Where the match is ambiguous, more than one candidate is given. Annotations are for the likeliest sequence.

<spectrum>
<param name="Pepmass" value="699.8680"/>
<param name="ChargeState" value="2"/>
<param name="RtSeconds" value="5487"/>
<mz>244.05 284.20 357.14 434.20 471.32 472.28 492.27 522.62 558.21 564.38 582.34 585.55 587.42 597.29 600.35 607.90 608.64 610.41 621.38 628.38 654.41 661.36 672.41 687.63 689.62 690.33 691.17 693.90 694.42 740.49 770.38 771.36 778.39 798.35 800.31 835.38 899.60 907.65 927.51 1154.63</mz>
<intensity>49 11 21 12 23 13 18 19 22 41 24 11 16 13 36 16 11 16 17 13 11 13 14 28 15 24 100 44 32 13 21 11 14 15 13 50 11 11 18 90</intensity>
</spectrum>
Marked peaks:
691.17 prec-H2O²⁺
835.38 b8
564.38 y4
558.21 y9²⁺
492.27 b5
621.38 b6
607.90 y10²⁺
778.39 y6
661.36 y5-H2O
284.20 b3
Proposed peptides:
1. AIVAHEVDFLER (0.99)
PTMs: none; Formula: C63H99N17O19; Theoretical neutral mass: 1397.7303 Da; Mass error: -6.3 ppm; Matched intensity: 32%; Cleavages seen: 5 of 11; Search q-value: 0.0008; Protein match: Glutamate synthase (NADPH), homotetrameric (dsmv_1758, S7TY23); Precursor neutral mass: 1397.721 Da

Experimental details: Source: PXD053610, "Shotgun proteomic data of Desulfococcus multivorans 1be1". The biological material was derived from Desulfococcus multivorans DSM 2059. The sample: strain: 1be1 (DSM 2059); material: cells; extract: whole-cell lysate, tryptic digest (soluble proteins, shotgun). Enzyme used for proteolysis: trypsin. Note that the instrument was Bruker Daltonics amaZon series. Fragment masses are of low resolution, good to about 0.5 m/z.